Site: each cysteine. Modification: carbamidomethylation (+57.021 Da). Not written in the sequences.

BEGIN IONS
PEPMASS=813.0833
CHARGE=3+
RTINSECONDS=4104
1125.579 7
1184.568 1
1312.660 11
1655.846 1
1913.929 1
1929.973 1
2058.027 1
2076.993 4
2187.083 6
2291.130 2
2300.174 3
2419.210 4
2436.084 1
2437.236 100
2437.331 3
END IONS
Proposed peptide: HLQEYRDELKPFVEEYLTK
Posterior probability: 99%
Chemical formula: C112H169N27O34
Precursor error: -1.8 ppm
Intensity explained: 94%
Bonds covered: 9 of 18
Neutral mass: 2436.228 Da
Order not shown by the fragments: Q3-E4, Y5-L9, P11-V13, L17-T18
Fragment ions:
* 1125.58 = y9+
* 1184.57 = b9+
* 1312.66 = b10+
* 1655.85 = b13+
* 1913.93 = b15+
* 1929.97 = y15+
* 2076.99 = b16+
* 2187.08 = y17+
* 2291.13 = b18+
* 2300.17 = y18+
* 2437.24 = prec+

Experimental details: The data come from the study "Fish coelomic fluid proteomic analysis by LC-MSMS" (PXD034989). The proteins had been digested by trypsin. The instrument in this experiment was timsTOF Pro.